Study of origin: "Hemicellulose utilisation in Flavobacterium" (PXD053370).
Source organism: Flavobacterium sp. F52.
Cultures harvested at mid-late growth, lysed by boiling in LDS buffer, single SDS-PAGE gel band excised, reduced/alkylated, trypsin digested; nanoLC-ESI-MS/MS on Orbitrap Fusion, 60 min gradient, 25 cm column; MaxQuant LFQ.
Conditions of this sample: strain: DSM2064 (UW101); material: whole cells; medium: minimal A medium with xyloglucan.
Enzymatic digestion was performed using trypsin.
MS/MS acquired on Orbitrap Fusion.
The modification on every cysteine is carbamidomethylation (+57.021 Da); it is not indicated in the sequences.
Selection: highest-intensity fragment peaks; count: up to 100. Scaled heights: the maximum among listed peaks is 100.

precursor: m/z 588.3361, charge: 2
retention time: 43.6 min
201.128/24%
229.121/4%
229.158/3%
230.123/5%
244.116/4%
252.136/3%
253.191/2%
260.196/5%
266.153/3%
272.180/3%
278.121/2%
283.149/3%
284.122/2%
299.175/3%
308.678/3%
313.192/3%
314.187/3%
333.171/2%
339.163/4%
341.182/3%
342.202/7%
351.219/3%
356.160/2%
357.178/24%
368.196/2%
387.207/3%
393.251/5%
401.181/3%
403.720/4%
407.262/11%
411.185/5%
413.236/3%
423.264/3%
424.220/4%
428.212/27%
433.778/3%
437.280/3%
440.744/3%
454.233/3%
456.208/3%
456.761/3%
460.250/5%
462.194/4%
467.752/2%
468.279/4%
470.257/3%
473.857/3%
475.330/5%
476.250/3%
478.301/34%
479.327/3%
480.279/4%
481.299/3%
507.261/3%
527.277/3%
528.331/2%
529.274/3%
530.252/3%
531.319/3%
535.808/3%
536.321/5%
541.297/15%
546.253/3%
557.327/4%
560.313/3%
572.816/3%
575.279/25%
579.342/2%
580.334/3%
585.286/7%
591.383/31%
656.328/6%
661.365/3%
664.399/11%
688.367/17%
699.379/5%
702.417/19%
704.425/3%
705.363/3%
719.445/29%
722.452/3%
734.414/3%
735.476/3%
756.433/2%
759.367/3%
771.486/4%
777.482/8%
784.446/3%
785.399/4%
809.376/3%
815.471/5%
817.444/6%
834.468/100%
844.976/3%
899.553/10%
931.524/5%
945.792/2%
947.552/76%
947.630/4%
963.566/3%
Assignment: DLLDQIAFIK
Posterior probability: 99%
Close rivals: none found
Mods: none
Precursor mass error: -1.8 ppm
Backbone bonds with an ion: 7 of 9
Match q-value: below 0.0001
Measured neutral mass: 1174.658 Da
Order not shown by the fragments: D1-L2, I9-K10
Explained peaks: 229.121 = b(2), 260.196 = y(2), 342.202 = b(3), 357.178 = int(LDQ), 407.262 = y(3), 428.212 = int(DQIA), 470.257 = int(LLDQ), 478.301 = y(4), 585.286 = b(5), 591.383 = y(5), 702.417 = y(6)-NH3, 719.445 = y(6), 817.444 = y(7)-NH3, 834.468 = y(7), 947.552 = y(8)
Looks chimeric with: VDWIALSFVK (2+), giving 393.251 = y(3), 401.181 = b(3), 480.279 = y(4), 664.399 = y(6), 777.482 = y(7), 963.566 = y(8)